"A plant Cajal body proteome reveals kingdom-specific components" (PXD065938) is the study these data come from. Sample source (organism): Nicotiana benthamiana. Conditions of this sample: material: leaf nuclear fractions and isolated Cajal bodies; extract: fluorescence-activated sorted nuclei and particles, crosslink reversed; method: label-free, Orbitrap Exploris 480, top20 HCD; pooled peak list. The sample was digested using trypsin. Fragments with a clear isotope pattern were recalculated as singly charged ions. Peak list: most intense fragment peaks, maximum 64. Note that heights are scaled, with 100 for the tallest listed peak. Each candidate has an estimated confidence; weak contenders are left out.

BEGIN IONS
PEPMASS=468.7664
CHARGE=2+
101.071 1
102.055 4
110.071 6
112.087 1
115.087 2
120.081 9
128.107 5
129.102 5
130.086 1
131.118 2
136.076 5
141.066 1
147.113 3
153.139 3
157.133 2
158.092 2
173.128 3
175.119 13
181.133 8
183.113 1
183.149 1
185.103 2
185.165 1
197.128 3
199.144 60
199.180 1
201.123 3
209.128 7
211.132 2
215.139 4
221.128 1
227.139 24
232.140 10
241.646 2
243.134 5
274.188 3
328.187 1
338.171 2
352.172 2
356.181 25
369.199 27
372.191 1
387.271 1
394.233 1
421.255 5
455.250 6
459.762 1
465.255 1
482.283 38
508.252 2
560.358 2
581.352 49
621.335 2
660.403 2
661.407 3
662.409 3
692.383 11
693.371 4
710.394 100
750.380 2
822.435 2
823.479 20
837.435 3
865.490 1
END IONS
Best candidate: [Acetyl]-ALEVIHGR
Est. probability: 0.85
Next best: none of these, probability 0.15
Modifications: acetylation on the N-terminus; Monoisotopic mass: 935.5189 Da; Precursor mass error: -0.7 ppm; Matched intensity: 81%; Backbone bonds with an ion: 7 of 7; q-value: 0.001; Measured neutral mass: 935.518 Da; Order not fixed by the main ion series: none
Fragment assignments: [(102.055, "Imm-E"), (110.071, "Imm-H"), (112.087, "Imm-R-NH3"), (158.092, "y1-NH3"), (175.119, "y1"), (199.144, "a2"), (209.128, "b2-H2O"), (215.139, "internal-LE-CO"), (227.139, "b2"), (232.140, "y2"), (241.646, "y4++"), (243.134, "internal-LE"), (328.187, "a3"), (338.171, "b3-H2O"), (352.172, "y3-NH3"), (356.181, "b3"), (369.199, "y3"), (455.250, "b4"), (459.762, "precursor-H2O++"), (465.255, "y4-NH3"), (482.283, "y4"), (581.352, "y5"), (692.383, "y6-H2O"), (693.371, "y6-NH3"), (710.394, "y6"), (823.479, "y7")]